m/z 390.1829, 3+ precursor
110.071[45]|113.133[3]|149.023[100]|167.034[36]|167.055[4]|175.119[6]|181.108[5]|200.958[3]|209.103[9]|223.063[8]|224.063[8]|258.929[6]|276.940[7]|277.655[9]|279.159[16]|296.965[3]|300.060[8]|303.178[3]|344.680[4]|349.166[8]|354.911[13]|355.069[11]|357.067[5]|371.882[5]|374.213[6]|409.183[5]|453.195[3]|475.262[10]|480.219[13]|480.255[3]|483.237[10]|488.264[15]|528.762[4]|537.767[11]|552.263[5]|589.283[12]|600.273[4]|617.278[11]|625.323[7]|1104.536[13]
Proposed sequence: HAAEAHVM[Oxidation]MR
Assignment confidence: 55%
Other contenders: HAAEAHVMM[Oxidation]R, probability 40%
Localization is not certain.
Source protein: AAA family ATPase, CDC48 subfamily protein (cdc48-6, A0A060HU21)
Interpreted peaks for the first candidate: 175.119 -> y1; 453.195 -> y3; 552.263 -> y4; 209.103 -> b2; 409.183 -> b4; 480.219 -> b5; 617.278 -> b6; 488.264 -> y4-CH4SO; 625.323 -> y5-CH4SO; 181.108 -> a2; 589.283 -> a6; 110.071 -> imm. H

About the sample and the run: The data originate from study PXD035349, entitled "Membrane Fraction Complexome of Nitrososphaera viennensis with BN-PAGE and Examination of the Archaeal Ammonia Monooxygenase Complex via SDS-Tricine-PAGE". The biological material was derived from Nitrososphaera viennensis EN76. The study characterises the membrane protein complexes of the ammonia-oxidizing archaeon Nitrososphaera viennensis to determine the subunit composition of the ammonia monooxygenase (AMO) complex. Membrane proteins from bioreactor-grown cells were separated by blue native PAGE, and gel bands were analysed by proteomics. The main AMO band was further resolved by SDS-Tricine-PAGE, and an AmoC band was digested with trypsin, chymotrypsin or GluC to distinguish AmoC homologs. Proteins were cut into peptides with trypsin. MS/MS acquired on Q Exactive HF. Processing: isotope clusters collapsed and converted to charge 1; other peaks left as measured.